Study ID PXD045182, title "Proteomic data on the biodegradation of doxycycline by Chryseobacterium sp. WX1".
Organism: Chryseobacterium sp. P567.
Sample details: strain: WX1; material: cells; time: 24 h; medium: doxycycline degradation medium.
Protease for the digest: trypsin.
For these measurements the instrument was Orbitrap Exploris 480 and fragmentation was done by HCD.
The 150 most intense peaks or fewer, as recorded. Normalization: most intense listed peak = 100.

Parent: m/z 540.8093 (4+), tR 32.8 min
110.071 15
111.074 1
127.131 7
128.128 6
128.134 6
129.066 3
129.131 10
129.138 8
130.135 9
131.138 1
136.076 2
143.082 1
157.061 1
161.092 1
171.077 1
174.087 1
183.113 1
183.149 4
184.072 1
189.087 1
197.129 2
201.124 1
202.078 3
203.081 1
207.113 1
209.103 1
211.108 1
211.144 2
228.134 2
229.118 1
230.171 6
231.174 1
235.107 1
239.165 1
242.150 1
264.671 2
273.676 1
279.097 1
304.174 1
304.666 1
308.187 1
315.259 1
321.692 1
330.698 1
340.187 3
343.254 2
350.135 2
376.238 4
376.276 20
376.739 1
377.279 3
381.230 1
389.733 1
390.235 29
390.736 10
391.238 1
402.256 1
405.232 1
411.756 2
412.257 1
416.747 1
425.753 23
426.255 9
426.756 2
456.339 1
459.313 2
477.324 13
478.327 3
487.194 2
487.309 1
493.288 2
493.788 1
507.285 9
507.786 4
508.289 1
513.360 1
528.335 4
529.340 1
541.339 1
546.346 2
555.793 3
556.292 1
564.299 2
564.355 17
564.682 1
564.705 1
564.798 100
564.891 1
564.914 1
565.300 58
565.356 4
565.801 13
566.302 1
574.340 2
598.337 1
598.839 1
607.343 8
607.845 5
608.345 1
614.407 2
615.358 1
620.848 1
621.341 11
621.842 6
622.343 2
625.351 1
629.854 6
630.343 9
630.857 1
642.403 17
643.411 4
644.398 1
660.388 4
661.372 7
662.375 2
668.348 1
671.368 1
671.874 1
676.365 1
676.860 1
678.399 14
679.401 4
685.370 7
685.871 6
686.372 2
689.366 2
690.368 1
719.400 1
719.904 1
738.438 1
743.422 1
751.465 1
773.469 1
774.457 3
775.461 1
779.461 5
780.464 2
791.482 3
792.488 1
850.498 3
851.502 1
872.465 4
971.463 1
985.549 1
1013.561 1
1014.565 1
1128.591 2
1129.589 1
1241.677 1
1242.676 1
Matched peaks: 376.276 = y(1) +K(+229.16), 477.324 = y(2) +T, 239.165 = y(2)^2, 564.355 = y(3) +S, 678.399 = y(4) +N, 791.482 = y(5) +I, 343.254 = b(1) +(+229.16)-L, 456.339 = b(2) +L, 513.360 = b(3) +G, 642.403 = b(4) +E, 779.461 = b(5) +H, 390.235 = b(5)^2, 850.498 = b(6) +A, 425.753 = b(6)^2, 1013.561 = b(7) +Y, 507.285 = b(7)^2, 1128.591 = b(8) +D, 564.798 = b(8)^2, 1241.677 = b(9) +I, 621.341 = b(9)^2, 685.370 = b(10)^2 +Q, 459.313 = y(2)-H2O, 546.346 = y(3)-H2O, 273.676 = y(3)-H2O^2, 660.388 = y(4)-H2O, 661.372 = y(4)-NH3, 330.698 = y(4)-H2O^2, 773.469 = y(5)-H2O, 774.457 = y(5)-NH3, 381.230 = b(5)-H2O^2, 416.747 = b(6)-H2O^2, 555.793 = b(8)-H2O^2, 676.365 = b(10)-H2O^2, 676.860 = b(10)-NH3^2, 315.259 = a(1), 614.407 = a(4), 751.465 = a(5), 161.092 = internal-ST-CO, 171.077 = internal-ST-H2O, 189.087 = internal-ST, 201.124 = internal-DI-CO, 207.113 = internal-AY-CO, 209.103 = internal-HA, 228.134 = internal-IN, 229.118 = internal-DI, 235.107 = internal-AY, 242.150 = internal-IQ, 279.097 = internal-YD, 350.135 = internal-AYD, 487.194 = internal-HAYD, 110.071 = imm. H, 136.076 = imm. Y, 230.171 = whole tag, 127.131 = reporter, 128.128 = reporter, 128.134 = reporter, 129.131 = reporter, 129.138 = reporter, 130.135 = reporter, 131.138 = reporter, 111.074 = imm. H isotope, 231.174 = whole tag isotope, 377.279 = y(1) isotope, 390.736 = b(5)^2 isotope, 391.238 = b(5)^2 2nd isotope, 426.255 = b(6)^2 isotope, 426.756 = b(6)^2 2nd isotope, 478.327 = y(2) isotope, 507.786 = b(7)^2 isotope, 508.289 = b(7)^2 2nd isotope, 556.292 = b(8)-H2O^2 isotope, 565.300 = b(8)^2 isotope, 565.801 = b(8)^2 2nd isotope, 566.302 = b(8)^2 3rd isotope, 621.842 = b(9)^2 isotope, 622.343 = b(9)^2 2nd isotope, 643.411 = b(4) isotope, 662.375 = y(4)-NH3 isotope, 679.401 = y(4) isotope, 685.871 = b(10)^2 isotope, 686.372 = b(10)^2 2nd isotope, 775.461 = y(5)-NH3 isotope, 780.464 = b(5) isotope, 792.488 = y(5) isotope, 851.502 = b(6) isotope, 1014.565 = b(7) isotope, 1129.589 = b(8) isotope, 1242.676 = b(9) isotope
Proposed peptides:
#1 (+229.16)-LLGEHAYDIQINSTK(+229.16) - secure
Modifications: a TMT 6/10/11-plex tag on the N-terminus and a TMT 6/10/11-plex tag on K15 | Molecular formula: C91[13C]8H160N22[15N]2O29 | Theoretical neutral mass: 2159.1992 Da | Error: +4.1 ppm | Intensity explained: 84% | Bonds covered: 14 of 14 | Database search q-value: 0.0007 | Order not fixed by the main ion series: none